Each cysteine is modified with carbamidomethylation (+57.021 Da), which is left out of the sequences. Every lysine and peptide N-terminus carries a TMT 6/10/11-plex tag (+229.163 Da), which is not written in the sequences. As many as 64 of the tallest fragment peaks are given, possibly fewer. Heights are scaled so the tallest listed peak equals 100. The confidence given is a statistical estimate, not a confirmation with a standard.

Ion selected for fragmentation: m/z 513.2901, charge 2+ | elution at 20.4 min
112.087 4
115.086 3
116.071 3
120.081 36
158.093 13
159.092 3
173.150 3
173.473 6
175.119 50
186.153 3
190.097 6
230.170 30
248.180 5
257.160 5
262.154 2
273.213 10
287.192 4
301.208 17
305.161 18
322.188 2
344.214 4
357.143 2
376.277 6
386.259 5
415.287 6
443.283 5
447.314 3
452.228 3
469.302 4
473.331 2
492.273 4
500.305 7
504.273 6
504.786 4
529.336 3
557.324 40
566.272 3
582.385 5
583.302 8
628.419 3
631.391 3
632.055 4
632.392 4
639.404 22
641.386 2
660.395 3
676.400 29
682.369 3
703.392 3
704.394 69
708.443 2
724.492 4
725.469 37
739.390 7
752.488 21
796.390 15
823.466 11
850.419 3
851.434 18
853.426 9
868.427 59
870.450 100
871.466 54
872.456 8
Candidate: GGVGGFFR
Match confidence: confident
Theoretical neutral mass: 1024.5657 Da
Precursor error: -0.1 ppm
Intensity explained: 41%
Bonds covered: 7 of 7
Species: Chlamydomonas reinhardtii
Precursor neutral mass: 1024.566 Da
Residues whose order the peaks leave open: none
Peak labels: 112.09 -> imm R-NH3; 120.08 -> imm F; 158.09 -> y1-NH3; 175.12 -> y1; 230.17 -> tag ion; 287.19 -> b1; 305.16 -> y2-NH3; 322.19 -> y2; 344.21 -> b2; 415.29 -> a3; 443.28 -> b3; 452.23 -> y3-NH3; 500.31 -> b4; 557.32 -> b5; 566.27 -> y5-NH3; 583.30 -> y5; 676.40 -> a6; 682.37 -> y6; 704.39 -> b6; 739.39 -> y7

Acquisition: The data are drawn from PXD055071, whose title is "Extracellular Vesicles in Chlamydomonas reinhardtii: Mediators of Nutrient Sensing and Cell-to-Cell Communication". Species: Chlamydomonas reinhardtii. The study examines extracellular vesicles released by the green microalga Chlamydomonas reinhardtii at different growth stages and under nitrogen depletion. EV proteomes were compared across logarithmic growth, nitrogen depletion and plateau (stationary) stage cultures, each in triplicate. The sample: material: extracellular vesicles from culture medium. Protein digestion was performed with trypsin. Spectra were recorded on Orbitrap Fusion using HCD fragmentation.